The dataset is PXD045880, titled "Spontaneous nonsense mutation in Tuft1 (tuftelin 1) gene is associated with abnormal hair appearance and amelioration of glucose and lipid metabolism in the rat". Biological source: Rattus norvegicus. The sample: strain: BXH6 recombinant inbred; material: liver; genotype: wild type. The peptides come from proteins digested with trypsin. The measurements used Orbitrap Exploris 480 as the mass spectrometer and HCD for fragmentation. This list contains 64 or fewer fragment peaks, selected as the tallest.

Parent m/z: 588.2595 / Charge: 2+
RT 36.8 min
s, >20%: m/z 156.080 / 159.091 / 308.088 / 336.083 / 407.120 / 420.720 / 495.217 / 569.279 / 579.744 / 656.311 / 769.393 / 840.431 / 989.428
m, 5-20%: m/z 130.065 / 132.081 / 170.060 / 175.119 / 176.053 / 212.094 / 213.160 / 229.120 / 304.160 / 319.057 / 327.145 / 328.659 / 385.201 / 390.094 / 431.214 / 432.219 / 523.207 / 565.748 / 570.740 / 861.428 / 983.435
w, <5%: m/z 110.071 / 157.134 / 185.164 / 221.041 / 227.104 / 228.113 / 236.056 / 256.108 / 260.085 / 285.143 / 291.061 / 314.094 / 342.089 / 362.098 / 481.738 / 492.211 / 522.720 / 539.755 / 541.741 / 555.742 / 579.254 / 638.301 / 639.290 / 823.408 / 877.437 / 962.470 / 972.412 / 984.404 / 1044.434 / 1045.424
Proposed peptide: WC(mmts)ALSHQER
Probability: 99%
Modified residues: methylthio (MMTS) blocking on C2
Precursor error: +2.8 ppm
Explained intensity: 75%
Precursor neutral mass: 1174.504 Da
Order not shown by the fragments: none
Annotated peaks: 110.071 -> immonium H; 159.091 -> immonium W; 175.119 -> y1+; 221.041 -> internal-C(mmts)A; 285.143 -> y4++; 304.160 -> y2+; 308.088 -> a2+; 328.659 -> y5++; 336.083 -> b2+; 385.201 -> y6++; 407.120 -> b3+; 420.720 -> y7++; 432.219 -> y3+; 495.217 -> y8++; 569.279 -> y4+; 579.254 -> p-H2O++; 579.744 -> p-NH3++; 638.301 -> y5-H2O+; 639.290 -> y5-NH3+; 656.311 -> y5+; 769.393 -> y6+; 823.408 -> y7-NH3+; 840.431 -> y7+; 989.428 -> y8+